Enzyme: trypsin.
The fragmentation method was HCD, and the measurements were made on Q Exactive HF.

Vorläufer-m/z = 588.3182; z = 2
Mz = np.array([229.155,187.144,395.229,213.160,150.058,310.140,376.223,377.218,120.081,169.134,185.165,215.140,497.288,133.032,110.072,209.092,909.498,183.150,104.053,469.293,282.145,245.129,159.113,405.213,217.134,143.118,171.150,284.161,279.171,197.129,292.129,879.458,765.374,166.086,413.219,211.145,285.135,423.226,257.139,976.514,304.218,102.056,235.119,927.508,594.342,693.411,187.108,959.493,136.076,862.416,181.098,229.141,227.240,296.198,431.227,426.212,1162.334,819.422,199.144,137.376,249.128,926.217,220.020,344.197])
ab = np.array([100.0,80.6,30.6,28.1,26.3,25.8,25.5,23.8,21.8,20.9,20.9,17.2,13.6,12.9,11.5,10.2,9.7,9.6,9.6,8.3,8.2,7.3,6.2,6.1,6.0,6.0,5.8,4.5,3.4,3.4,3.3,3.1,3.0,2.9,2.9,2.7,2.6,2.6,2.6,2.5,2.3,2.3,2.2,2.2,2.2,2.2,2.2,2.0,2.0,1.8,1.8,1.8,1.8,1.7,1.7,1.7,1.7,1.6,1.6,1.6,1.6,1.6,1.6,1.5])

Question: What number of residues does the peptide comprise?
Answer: It contains 10 residues.

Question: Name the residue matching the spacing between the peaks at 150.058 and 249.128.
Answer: Taking the difference yields 99.070, in agreement with valine (V), residue mass 99.068.

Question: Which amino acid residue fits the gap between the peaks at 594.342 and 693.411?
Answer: The spacing of 99.069 matches valine (V), whose residue mass is 99.068.

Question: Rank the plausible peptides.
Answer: {"VIFHPVFSVM": "99%"}

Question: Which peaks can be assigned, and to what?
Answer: 213.160 b2, 150.058 y1, 120.081 immonium F, 185.165 a2, 497.288 b4, 110.072 immonium H, 909.498 b8-H2O, 104.053 immonium M, 469.293 a4, 927.508 b8, 594.342 b5, 693.411 b6, 431.227 internal PVFS, 249.128 y2, 344.197 internal PVF